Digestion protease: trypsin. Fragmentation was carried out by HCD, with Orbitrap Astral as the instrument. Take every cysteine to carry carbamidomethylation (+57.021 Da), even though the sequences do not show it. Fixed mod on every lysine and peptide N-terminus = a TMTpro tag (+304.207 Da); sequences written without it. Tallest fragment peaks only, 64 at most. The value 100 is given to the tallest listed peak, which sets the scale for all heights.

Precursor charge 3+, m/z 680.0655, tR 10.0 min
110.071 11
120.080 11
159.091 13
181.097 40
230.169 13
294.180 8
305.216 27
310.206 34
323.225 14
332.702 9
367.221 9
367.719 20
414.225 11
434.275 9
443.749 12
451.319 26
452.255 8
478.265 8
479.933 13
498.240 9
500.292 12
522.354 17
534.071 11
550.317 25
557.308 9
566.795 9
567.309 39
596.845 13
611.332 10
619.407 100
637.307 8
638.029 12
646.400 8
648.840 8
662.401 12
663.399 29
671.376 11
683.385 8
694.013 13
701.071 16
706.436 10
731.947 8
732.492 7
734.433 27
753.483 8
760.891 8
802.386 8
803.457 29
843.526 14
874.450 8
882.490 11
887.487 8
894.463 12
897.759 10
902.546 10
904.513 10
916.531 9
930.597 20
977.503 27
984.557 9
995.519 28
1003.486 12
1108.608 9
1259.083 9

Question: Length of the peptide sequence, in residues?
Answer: 14 amino acid residues.

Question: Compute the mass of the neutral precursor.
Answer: 2037.175 Da, from (m/z − 1.00728) × 3.

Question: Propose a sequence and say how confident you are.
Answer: SSALACTLPTLPAK [firm]

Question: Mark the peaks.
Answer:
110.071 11 unassigned
120.080 11 unassigned
159.091 13 unassigned
181.097 40 unassigned
230.169 13 unassigned
294.180 8 unassigned
305.216 27 intact tag
310.206 34 y3++
323.225 14 unassigned
332.702 9 unassigned
367.221 9 unassigned
367.719 20 unassigned
414.225 11 unassigned
434.275 9 unassigned
443.749 12 unassigned
451.319 26 y1
452.255 8 unassigned
478.265 8 unassigned
479.933 13 unassigned
498.240 9 unassigned
500.292 12 unassigned
522.354 17 y2
534.071 11 unassigned
550.317 25 b3
557.308 9 unassigned
566.795 9 unassigned
567.309 39 unassigned
596.845 13 unassigned
611.332 10 unassigned
619.407 100 y3
637.307 8 unassigned
638.029 12 unassigned
646.400 8 unassigned
648.840 8 unassigned
662.401 12 unassigned
663.399 29 b4
671.376 11 unassigned
683.385 8 unassigned
694.013 13 unassigned
701.071 16 unassigned
706.436 10 a5
731.947 8 unassigned
732.492 7 y4
734.433 27 b5
753.483 8 unassigned
760.891 8 unassigned
802.386 8 unassigned
803.457 29 unassigned
843.526 14 unassigned
874.450 8 unassigned
882.490 11 unassigned
887.487 8 unassigned
894.463 12 b6
897.759 10 unassigned
902.546 10 unassigned
904.513 10 unassigned
916.531 9 unassigned
930.597 20 y6
977.503 27 b7-H2O
984.557 9 unassigned
995.519 28 b7
1003.486 12 unassigned
1108.608 9 b8
1259.083 9 unassigned

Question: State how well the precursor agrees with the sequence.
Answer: theoretical_mz=680.0669; error=-2.1 ppm.

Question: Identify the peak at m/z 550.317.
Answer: Identity of m/z 550.317: b3 - the first 3 residues (SSA), charge 1+.